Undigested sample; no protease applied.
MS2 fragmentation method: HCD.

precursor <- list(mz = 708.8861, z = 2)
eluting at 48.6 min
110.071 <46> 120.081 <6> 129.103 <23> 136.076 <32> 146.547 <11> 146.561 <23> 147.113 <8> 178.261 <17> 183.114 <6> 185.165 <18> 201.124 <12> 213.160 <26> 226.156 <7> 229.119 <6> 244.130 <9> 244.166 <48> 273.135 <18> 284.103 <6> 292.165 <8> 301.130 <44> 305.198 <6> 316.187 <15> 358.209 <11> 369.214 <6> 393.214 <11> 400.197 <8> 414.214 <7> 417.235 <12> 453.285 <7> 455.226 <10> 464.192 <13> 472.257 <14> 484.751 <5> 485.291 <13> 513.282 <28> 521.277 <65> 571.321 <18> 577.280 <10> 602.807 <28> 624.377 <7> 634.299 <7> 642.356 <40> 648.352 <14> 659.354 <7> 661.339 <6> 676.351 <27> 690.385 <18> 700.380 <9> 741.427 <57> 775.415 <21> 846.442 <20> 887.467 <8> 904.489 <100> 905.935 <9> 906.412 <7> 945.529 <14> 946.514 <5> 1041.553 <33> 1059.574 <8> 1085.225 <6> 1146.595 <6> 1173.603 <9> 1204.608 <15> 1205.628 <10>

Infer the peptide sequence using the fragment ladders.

In neutral form, the 2+ precursor at m/z 708.8861 has a mass of 1415.758 Da.

y series, read from the C-terminus, starting from water plus a proton (19.018):
y1 147.113: +128.095 = K
y2 244.166: +97.053 = P
y3 358.209: +114.043 = N
y4 472.257: +114.048 = N
y5 571.321: +99.064 = V
y6 642.356: +71.035 = A
y7 741.427: +99.071 = V
y8 904.489: +163.062 = Y
y9 1041.553: +137.064 = H
y10 1204.608: +163.055 = Y
The gap from the last y ion to the whole peptide (MH+) is 212.16, which corresponds to a gap that fits L/I + V (order open)

b series (read from the N-terminus; start 1.007, a proton):
b2 213.160: +212.153 = a gap that fits L/I + V (order open)
b4 513.282: +300.122 = a gap that fits H + Y, or N + W (order open)
b5 676.351: +163.069 = Y
b6 775.415: +99.064 = V
b7 846.442: +71.027 = A
b8 945.529: +99.087 = V
b9 1059.574: +114.045 = N
b10 1173.603: +114.029 = N
From the last b ion to the whole peptide (MH+ - H2O): 225.15 = a gap that fits K + P (order open)

What the steps support is (212.153 Da)YHYVAVNNPK; they leave the rest open.

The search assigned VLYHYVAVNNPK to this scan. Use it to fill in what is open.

212.153 = VL (calculated 212.152)
Its calculated mass is 1415.756 Da, and the precursor gives 1415.758.

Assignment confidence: very strong
Interpreted peaks: y1 147.113; y2 244.166; y3 358.209; y4 472.257; y5 571.321; y6 642.356; y7 741.427; y8 904.489; y9 1041.553; y9^2+ 521.277; y10 1204.608; y10^2+ 602.807; y11^2+ 659.354; b2 213.160; b4 513.282; b5 676.351; b6 775.415; b7 846.442; b8 945.529; b9 1059.574; b10 1173.603; y1-H2O 129.103; y2-H2O 226.156; y4-NH3 455.226; y8-NH3 887.467; a2 185.165; a4 485.291; a5 648.352; parent-NH3^2+ 700.380; int(YH-CO) 273.135; int(YH) 301.130; int(HYV) 400.197; int(LYH) 414.214; int(YHY) 464.192; int(LYHY) 577.280; imm. H 110.071; imm. Y 136.076